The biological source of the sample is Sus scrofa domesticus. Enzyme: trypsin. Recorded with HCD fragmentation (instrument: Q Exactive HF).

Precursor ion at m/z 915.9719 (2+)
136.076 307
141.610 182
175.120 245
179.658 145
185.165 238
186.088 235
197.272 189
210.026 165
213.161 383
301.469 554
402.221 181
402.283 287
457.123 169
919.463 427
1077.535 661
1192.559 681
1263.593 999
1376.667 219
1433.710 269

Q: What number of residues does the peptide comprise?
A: Length: 17 residues.

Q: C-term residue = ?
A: Arginine, R.

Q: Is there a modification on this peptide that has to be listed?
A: Yes. To be listed: carbamidomethylation on C11.

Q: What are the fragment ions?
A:
175.12,y1
185.17,a2
186.09,int(GQ)
213.16,b2
919.46,y7
1077.54,y9
1192.56,y10
1263.59,y11
1376.67,y12
1433.71,y13

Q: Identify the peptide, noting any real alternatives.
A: VLGQGLADSAC[+57.0215]QLETLR
Estimated confidence: 0.99

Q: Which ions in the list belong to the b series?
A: b2.